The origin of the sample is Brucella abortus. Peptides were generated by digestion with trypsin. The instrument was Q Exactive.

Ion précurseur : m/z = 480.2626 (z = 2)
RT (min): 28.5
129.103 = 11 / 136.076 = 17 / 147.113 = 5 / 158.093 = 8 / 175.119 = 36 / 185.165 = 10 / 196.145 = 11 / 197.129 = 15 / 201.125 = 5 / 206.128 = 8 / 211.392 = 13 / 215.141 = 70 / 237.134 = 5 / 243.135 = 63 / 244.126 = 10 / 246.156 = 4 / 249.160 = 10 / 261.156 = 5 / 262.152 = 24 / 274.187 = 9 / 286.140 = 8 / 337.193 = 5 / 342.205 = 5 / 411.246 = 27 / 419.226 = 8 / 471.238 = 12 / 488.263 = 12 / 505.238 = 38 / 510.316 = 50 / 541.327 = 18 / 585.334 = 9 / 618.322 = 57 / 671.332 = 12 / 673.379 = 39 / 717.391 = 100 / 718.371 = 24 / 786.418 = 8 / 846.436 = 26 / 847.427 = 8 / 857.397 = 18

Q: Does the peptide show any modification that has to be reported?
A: No.

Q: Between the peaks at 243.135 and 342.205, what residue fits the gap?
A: Difference 99.070, in line with valine (V) (residue mass 99.068).

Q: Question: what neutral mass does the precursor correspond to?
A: 958.511 Da, found by subtracting 1.00728 from the m/z and multiplying the difference by 2.

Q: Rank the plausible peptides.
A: LEVINESR, 0.99

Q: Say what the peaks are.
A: y1-NH3 = 158.093, y1 = 175.119, a2 = 215.141, b2 = 243.135, y2 = 262.152, b3 = 342.205, y4 = 505.238, y5 = 618.322, y6 = 717.391, y7 = 846.436
Another precursor seems to contribute: GDLYVHVR, charge 2, m/z 479.76; its peaks: y2 = 274.187, b3 = 286.140, y3 = 411.246, y4 = 510.316, y5 = 673.379